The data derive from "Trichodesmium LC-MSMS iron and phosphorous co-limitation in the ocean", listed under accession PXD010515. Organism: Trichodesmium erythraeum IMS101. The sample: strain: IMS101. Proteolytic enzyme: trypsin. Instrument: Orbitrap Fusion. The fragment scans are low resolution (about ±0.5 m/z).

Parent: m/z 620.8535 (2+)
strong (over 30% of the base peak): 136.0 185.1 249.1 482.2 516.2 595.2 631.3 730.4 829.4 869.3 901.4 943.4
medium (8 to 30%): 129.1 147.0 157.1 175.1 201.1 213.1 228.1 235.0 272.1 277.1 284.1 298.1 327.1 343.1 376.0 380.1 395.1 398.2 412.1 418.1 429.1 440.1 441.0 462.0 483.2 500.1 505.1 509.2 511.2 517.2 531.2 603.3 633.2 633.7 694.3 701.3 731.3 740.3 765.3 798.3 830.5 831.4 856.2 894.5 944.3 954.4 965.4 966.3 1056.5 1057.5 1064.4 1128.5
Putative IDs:
1. IAINVVDQVNR (99%)
Elemental formula: C53H93N17O17; Theoretical neutral mass: 1239.6935 Da; Error: -0.9 ppm; Backbone bonds with an ion: 7 of 10; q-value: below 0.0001; Source protein: Uncharacterized protein (Tery_1336, Q116C2); Measured neutral mass: 1239.692 Da; Residues whose order the peaks leave open: I1-A2, Q8-N10
Assigned peaks:
- 157.1: a2 or y1-H2O
- 175.1: y1
- 185.1: b2
- 272.1: y2-NH3
- 298.1: b3
- 412.1: b4
- 511.2: b5
- 516.2: y4
- 517.2: y4 isotope
- 631.3: y5
- 730.4: y6
- 731.3: y6 isotope
- 829.4: y7
- 830.5: y7 isotope
- 943.4: y8
- 944.3: y8 isotope
- 1056.5: y9
- 1057.5: y9 isotope